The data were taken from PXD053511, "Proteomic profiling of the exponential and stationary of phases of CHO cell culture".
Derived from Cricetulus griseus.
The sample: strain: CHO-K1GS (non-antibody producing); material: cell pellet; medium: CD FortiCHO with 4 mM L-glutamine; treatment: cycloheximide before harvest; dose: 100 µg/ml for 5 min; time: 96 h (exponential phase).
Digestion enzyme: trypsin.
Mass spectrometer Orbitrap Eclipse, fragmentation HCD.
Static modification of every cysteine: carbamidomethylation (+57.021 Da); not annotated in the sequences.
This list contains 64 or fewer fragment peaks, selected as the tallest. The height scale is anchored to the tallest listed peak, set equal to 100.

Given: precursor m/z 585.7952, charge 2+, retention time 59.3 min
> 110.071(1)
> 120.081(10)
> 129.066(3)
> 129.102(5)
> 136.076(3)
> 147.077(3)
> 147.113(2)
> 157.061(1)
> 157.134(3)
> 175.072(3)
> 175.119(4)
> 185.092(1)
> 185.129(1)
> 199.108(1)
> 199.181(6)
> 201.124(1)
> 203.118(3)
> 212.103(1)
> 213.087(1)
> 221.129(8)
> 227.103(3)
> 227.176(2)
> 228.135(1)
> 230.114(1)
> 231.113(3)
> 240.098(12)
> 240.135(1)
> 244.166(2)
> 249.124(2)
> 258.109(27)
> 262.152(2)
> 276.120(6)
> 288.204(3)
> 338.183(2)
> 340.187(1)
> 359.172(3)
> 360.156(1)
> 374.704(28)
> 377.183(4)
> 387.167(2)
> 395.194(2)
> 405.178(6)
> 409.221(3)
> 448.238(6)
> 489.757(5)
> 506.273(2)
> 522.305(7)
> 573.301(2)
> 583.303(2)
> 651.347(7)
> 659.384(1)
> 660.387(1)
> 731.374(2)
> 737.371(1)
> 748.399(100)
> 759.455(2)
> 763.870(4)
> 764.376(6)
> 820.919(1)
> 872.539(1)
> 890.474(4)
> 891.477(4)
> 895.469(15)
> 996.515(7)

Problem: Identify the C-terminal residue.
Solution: Arginine, i.e. R.

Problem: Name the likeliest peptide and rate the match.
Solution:
- SSTFPELAYR, probability 0.99

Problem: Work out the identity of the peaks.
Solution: 175.119 y1; 338.183 y2; 409.221 y3; 522.305 y4; 651.347 y5; 748.399 y6; 374.704 y6(2+); 895.469 y7; 448.238 y7(2+); 996.515 y8; 175.072 b2; 276.120 b3; 731.374 y6-NH3; 489.757 y8-H2O(2+); 157.061 b2-H2O; 258.109 b3-H2O; 405.178 b4-H2O; 147.077 a2; 157.134 int. LA-CO; 185.129 int. LA; 199.108 int. PE-CO; 221.129 int. TF-CO; 227.103 int. PE; 231.113 int. TF-H2O; 249.124 int. TF; 340.187 int. PEL; 120.081 immonium F; 136.076 immonium Y

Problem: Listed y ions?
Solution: y1, y2, y3, y4, y5, y6, y7 and y8.

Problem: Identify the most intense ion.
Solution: The peak at m/z 748.399 comes from y6, that is, the last 6 residues (PELAYR), charge 1+.